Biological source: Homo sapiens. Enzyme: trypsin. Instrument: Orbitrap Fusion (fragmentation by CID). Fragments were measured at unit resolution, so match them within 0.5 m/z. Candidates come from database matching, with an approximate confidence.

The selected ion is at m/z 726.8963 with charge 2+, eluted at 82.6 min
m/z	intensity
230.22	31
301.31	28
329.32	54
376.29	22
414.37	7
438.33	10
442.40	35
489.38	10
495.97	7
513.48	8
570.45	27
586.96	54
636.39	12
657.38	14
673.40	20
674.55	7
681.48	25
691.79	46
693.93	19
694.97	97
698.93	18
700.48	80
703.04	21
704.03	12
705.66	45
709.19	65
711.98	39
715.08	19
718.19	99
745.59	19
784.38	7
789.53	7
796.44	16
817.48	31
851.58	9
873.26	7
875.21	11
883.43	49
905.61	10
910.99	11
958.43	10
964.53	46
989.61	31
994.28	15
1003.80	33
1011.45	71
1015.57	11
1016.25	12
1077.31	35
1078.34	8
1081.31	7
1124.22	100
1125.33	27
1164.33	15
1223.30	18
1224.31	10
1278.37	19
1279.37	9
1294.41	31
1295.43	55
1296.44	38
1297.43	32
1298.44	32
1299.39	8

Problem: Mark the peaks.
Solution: 301.31: a1, 329.32: b1, 376.29: y3, 414.37: a2, 442.40: b2 or y7++, 489.38: y4, 570.45: b3, 636.39: y5, 657.38: b4, 718.19: p-H2O++, 789.53: a5, 796.44: y6, 817.48: b5, 883.43: y7, 964.53: b6, 1011.45: y8

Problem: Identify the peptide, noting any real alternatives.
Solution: [TMT6plex]-VIQSC[Carbamidomethyl]FLSNR
Chance of being right: 0.99
Also possible: none

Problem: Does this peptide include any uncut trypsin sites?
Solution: No missed cleavages.

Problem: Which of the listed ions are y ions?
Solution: y3, y4, y5, y6, y7 and y8.

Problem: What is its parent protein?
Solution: Putative phosphatidylinositol 4-kinase alpha-like protein P2 (PI4KAP2, A4QPH2), residues 567 to 576 (not unique: other genes encoding it, 1).